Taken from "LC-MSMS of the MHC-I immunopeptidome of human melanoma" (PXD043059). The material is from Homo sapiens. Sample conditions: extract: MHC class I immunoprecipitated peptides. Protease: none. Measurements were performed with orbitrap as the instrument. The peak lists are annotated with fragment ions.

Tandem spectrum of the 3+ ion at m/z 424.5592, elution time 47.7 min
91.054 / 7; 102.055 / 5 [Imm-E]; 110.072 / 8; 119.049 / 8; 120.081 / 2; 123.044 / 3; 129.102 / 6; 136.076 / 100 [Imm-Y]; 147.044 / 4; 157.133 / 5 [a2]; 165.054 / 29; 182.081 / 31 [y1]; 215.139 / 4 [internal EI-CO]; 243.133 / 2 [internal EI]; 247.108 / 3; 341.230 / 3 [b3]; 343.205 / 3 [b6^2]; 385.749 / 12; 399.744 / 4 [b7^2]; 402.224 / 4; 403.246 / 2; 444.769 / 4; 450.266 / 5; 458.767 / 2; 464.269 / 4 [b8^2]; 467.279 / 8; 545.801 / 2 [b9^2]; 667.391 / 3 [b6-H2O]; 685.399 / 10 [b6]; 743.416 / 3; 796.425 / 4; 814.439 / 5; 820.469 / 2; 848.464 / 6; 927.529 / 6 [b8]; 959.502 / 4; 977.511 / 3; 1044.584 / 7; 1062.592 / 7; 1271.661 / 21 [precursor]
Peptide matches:
1) ALRKSEIEYY - firm
Calculated monoisotopic mass: 1270.6558 Da; Error: +0.0 ppm; Intensity explained: 57%; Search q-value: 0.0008; Protein match: Large ribosomal subunit protein eL30 (RPL30, P62888); Residues: 54-63; Species: Homo sapiens; Measured neutral mass: 1270.656 Da; Residues whose order the peaks leave open: A1-R3, K4-E6